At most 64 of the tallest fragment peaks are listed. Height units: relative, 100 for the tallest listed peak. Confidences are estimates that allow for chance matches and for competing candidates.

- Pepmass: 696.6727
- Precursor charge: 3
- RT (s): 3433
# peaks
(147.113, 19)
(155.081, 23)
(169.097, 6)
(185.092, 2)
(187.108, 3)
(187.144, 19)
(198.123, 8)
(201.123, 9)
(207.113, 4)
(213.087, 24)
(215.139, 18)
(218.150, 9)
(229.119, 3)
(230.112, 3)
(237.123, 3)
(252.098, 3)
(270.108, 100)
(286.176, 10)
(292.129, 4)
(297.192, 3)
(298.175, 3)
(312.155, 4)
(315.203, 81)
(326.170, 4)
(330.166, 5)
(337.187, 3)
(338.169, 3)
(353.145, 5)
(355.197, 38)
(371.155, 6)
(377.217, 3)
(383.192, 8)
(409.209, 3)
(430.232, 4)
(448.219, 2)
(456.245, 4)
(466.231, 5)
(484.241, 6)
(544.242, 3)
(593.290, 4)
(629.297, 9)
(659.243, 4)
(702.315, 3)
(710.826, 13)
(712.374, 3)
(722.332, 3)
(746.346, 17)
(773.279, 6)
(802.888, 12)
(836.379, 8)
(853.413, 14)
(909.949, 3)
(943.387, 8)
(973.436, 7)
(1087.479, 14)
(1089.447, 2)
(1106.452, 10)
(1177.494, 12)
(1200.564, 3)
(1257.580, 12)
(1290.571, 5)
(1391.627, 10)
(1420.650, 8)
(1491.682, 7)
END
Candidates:
1. GPDITIAYGINHNEYDPAK	confident
Theoretical neutral mass: 2086.9960 Da; Bond coverage: 17 of 18; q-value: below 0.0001; Precursor neutral mass: 2086.996 Da; Order not fixed by the main ion series: G1-P2
Peak identities: 270.108: b3, 315.203: y3, 355.197: a4, 213.087: int PD, 155.081: b2, 187.144: int IT-28, 147.113: y1, 215.139: int IT, 746.346: y13^2+, 853.413: y15^2+, 1087.479: y9, 710.826: y12^2+, 1257.580: y11, 802.888: y14^2+, 286.176: int TIA, 629.297: y11^2+, 218.150: y2, 201.123: y2-17, 1420.650: y12, 383.192: b4, 836.379: y7, 973.436: y8, 1491.682: y13, 169.097: int PA, 484.241: b5, 466.231: b5-18, 330.166: int DIT, 456.245: a5, 593.290: y5, 430.232: y4, 292.129: int AYG, 312.155: int DIT-18, 326.170: int PDI, 298.175: y3-17, 722.332: y6, 544.242: y9^2+, 909.949: y16^2+, 229.119: int DI, 252.098: b3-18, 702.315: y12-17^2+, 1200.564: y10, 297.192: y3-18, 448.219: int YGIN, 185.092: int PD-28

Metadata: Sampled organism(s): Myxococcus xanthus DK 1622. The sample: strain: DK1622 derivative. The digest was prepared with trypsin. Instrument = Q Exactive.